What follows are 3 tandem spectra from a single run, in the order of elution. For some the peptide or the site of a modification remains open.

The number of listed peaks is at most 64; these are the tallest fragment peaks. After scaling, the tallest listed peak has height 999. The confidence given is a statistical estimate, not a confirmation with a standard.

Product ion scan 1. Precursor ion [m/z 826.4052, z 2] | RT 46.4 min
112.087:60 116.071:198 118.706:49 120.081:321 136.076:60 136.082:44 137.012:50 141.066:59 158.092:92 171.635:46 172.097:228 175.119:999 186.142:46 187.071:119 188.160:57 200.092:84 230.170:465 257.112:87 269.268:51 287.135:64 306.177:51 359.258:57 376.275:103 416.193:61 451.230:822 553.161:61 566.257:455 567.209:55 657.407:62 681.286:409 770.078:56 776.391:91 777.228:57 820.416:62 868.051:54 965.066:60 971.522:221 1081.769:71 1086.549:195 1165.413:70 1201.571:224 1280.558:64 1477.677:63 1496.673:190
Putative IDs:
#1 (tmt)-VGELK(succ)DDDFER	doubtful
Peaks accounted for: imm. R-NH3 (112.09), imm. F (120.08), y1-NH3 (158.09), y1 (175.12), internal GE (187.07), tag ion (230.17), y2-NH3 (287.14), y3 (451.23), y4 (566.26), y5 (681.29), b6 (971.52), b7 (1086.55), b8 (1201.57), b10 (1477.68)

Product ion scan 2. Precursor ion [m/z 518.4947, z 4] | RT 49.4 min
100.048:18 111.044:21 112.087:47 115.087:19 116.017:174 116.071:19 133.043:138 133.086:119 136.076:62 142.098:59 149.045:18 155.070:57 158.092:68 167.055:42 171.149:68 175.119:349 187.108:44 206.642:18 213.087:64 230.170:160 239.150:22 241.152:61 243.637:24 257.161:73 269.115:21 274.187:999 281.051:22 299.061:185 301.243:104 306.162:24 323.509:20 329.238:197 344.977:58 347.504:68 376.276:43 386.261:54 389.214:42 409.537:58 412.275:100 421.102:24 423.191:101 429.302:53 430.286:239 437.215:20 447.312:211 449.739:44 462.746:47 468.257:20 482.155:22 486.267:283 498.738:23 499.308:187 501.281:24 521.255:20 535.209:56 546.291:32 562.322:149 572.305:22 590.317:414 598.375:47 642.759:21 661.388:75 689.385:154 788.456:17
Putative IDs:
#1 (tmt)-VTC(cam)VVVDVSEDDPDVR + a calcium ion in place of two protons (+37.947 Da) (site open)	fairly confident
Peaks accounted for: imm. R-NH3 (112.09), imm. C(cam) (133.04), y1-NH3 (158.09), y1 (175.12), internal VS (187.11), internal PD (213.09), tag ion (230.17), y4²⁺ (243.64), y2-NH3 (257.16), y2 (274.19), a1 (301.24), b1 (329.24), y3 (389.21), b2-H2O (412.28), b2 (430.29), y4-H2O (468.26), y4 (486.27), y9²⁺ (535.21), a3 (562.32), b3-H2O (572.31), b3 (590.32), a4 (661.39), b4 (689.39), b5 (788.46)

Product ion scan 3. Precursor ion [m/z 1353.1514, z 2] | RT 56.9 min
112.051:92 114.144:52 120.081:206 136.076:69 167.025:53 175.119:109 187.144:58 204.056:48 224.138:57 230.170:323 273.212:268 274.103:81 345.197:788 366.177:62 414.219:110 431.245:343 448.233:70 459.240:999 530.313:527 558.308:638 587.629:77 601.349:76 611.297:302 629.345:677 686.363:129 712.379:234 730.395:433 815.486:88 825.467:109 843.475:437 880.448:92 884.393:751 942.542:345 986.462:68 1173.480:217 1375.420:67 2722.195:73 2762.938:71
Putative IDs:
#1 (tmt)-N(deam)NVATLVFTQVDSSDSGEYIC(cam)R	fairly confident
Peaks accounted for: imm. F (120.08), imm. Y (136.08), y1 (175.12), tag ion (230.17), internal SGE (274.10), b1 (345.20), a2 (431.25), y3 (448.23), b2 (459.24), a3 (530.31), b3 (558.31), a4 (601.35), y4 (611.30), b4 (629.35), b5-H2O (712.38), b5 (730.40), a6 (815.49), b6-H2O (825.47), b6 (843.48), y7 (884.39), b7 (942.54), y10 (1173.48)

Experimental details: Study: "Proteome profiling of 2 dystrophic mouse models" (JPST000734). The material is from Mus musculus. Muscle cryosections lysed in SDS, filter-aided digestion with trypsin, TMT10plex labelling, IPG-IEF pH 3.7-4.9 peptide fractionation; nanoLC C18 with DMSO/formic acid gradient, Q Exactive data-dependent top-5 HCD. The sample: strain: C57BL/6 background; material: tibialis anterior muscle; health: mixed: healthy and Duchenne muscular dystrophy models; multiplexed genotypes: wild type, mdx, mdx52 (3 mice each); fraction: IEF fraction 01. Proteolysis: trypsin. Setup: Q Exactive, HCD.